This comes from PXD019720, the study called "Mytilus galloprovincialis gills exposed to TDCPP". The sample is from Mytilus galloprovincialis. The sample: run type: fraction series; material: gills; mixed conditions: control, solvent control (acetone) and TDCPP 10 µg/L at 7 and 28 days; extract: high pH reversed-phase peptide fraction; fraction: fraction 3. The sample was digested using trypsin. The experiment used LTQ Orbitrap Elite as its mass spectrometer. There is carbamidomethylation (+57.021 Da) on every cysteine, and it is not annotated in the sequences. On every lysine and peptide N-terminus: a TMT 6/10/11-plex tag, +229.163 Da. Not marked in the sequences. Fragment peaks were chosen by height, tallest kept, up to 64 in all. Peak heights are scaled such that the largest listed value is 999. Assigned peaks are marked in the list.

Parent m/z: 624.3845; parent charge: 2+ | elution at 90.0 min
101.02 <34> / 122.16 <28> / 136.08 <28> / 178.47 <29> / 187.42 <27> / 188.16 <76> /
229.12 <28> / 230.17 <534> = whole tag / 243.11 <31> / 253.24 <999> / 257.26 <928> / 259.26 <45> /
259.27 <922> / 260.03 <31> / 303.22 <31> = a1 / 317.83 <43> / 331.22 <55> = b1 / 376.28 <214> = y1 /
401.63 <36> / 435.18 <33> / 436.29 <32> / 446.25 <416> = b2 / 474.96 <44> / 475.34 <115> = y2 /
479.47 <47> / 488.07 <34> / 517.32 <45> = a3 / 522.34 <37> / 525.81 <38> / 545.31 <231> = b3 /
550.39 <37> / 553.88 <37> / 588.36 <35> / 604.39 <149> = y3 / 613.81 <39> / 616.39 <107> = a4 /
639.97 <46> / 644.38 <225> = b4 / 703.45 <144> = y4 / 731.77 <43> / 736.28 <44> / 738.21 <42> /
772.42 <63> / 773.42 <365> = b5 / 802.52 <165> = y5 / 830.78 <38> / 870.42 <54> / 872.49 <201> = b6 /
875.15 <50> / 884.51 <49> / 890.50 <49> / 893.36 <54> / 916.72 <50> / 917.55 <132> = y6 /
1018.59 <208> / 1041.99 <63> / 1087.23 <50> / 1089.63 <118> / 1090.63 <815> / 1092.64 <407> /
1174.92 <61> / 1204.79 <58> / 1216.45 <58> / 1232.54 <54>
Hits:
  TDVVEVK, probability 99%
Modifications: only the fixed ones | Chemical formula: C50[13C]8H100N10[15N]2O17 | Calculated mass: 1246.7538 Da | Precursor mass error: +0.5 ppm | Explained intensity: 34% | Bond coverage: 6 of 6 | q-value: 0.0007 | Neutral mass: 1246.754 Da | Order taken from the database: none